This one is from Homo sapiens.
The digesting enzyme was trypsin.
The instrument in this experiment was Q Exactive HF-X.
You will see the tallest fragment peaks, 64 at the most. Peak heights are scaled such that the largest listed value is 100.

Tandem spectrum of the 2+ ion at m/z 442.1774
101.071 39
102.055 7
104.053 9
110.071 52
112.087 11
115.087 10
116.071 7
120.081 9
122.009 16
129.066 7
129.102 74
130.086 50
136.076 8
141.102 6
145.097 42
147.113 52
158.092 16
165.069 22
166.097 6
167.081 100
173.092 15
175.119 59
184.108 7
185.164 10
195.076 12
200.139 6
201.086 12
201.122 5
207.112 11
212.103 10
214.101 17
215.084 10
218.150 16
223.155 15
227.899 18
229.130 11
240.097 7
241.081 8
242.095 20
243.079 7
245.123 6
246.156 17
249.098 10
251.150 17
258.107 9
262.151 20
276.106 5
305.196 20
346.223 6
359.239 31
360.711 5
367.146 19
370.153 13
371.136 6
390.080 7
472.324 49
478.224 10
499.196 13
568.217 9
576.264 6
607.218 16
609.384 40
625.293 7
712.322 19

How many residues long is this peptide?
Its length is 7 residues.

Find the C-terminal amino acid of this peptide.
K = lysine.

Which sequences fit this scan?
#1 QMQEC(mmts)AK (probable)

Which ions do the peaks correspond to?
129.10 -> y1-H2O, 147.11 -> y1, 130.09 -> y1-NH3, 101.07 -> a1, 242.10 -> b2-H2O, 367.15 -> y3, 218.15 -> y2, 607.22 -> y5-NH3, 499.20 -> b4-H2O, 370.15 -> b3-H2O, 104.05 -> Imm-M, 243.08 -> b2-NH3, 102.06 -> Imm-E, 200.14 -> y2-H2O, 371.14 -> b3-NH3, 201.12 -> y2-NH3